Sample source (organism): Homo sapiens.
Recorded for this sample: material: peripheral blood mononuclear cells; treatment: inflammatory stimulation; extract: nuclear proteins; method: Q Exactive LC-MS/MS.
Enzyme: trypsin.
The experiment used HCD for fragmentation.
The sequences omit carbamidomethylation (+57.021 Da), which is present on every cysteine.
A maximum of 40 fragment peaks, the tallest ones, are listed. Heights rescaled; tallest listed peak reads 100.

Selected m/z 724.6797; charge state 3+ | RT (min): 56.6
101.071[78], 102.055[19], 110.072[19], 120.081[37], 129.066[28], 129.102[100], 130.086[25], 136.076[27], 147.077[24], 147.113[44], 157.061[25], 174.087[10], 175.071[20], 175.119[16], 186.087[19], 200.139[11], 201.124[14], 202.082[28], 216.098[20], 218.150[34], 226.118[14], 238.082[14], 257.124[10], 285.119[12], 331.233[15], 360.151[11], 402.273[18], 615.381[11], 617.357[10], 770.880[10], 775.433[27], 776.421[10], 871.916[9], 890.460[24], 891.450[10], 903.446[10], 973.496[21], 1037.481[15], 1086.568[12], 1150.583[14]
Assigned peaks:
| m/z | ion |
|---|---|
| 147.11 | y1 |
| 218.15 | y2 |
| 331.23 | y3 |
| 402.27 | y4 |
| 617.36 | y6 |
| 775.43 | y8 |
| 890.46 | y9 |
| 1037.48 | y10 |
| 1150.58 | y11 |
| 770.88 | y14(2+) |
| 175.07 | b2 |
| 360.15 | b4 |
| 129.10 | y1-H2O |
| 130.09 | y1-NH3 |
| 200.14 | y2-H2O |
| 201.12 | y2-NH3 |
| 973.50 | y10-CH4SO |
| 157.06 | b2-H2O |
| 285.12 | b3-H2O |
| 147.08 | a2 |
| 129.07 | internal GA |
| 174.09 | internal SN-CO |
| 186.09 | internal QG |
| 202.08 | internal SN |
| 216.10 | internal SQ |
| 257.12 | internal QGA |
| 101.07 | immonium Q |
| 120.08 | immonium F |
Putative peptide: SSQGASNFDKLM(ox)DGTSQALAK (confidence 0.99)
Monoisotopic mass: 2171.0165 Da
Matched intensity: 80%
Protein: Wings apart-like protein homolog (WAPL, Q7Z5K2)
Organism: Homo sapiens
Precursor neutral mass: 2171.017 Da
Order taken from the database: Q3-G4, A5-N7, F8-K10, G14-T15, S16-Q17